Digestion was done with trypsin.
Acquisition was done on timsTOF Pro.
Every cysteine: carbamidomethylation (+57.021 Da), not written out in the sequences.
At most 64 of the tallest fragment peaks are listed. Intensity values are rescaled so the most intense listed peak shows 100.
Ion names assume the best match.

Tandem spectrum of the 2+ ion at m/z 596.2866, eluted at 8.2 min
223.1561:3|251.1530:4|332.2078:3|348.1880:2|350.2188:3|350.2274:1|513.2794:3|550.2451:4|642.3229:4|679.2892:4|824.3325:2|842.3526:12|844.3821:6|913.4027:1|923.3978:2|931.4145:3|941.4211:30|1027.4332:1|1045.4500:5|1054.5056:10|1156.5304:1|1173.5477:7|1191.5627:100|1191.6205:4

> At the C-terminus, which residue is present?
Lysine [K].

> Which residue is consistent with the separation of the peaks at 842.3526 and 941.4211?
Difference 99.0685, in line with valine (V) (residue mass 99.0684).

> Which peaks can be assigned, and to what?
precursor at 1191.5627, y8 at 941.4211, y7 at 842.3526, y9 at 1054.5056, b7 at 844.3821, b9 at 1045.4500, y6 at 679.2892, b2 at 251.1530, y5 at 550.2451, b5 at 642.3229, a2 at 223.1561, b3-H2O at 332.2078, b8 at 931.4145, b3 at 350.2188, b4 at 513.2794, y3 at 348.1880, b8-H2O at 913.4027

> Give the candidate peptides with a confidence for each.
  HLVYESDSNK (confidence 99%)